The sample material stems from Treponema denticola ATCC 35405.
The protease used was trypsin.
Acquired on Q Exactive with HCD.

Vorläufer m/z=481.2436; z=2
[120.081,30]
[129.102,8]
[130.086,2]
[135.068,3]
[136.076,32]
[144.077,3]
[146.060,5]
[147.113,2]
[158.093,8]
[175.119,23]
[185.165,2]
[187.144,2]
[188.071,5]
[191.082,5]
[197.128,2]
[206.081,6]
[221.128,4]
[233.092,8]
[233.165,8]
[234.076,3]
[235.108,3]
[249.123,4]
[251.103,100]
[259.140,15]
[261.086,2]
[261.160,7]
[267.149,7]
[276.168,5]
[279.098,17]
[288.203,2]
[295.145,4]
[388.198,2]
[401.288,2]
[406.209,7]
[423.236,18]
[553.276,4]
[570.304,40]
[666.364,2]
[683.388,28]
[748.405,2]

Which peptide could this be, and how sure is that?
DYLFFTR
How sure: secure

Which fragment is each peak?
120.08 -> imm. F; 136.08 -> imm. Y; 158.09 -> y1-17; 175.12 -> y1; 221.13 -> internal FT-28; 233.17 -> internal LF-28; 249.12 -> internal FT; 251.10 -> a2; 259.14 -> y2-17; 261.09 -> b2-18; 261.16 -> internal LF; 267.15 -> internal FF-28; 276.17 -> y2; 279.10 -> b2; 295.15 -> internal FF; 406.21 -> y3-17; 423.24 -> y3; 553.28 -> y4-17; 570.30 -> y4; 666.36 -> y5-17; 683.39 -> y5

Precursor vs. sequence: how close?
With a calculated m/z of 481.2425, the error comes to +2.2 ppm.

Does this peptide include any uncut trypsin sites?
The peptide contains none.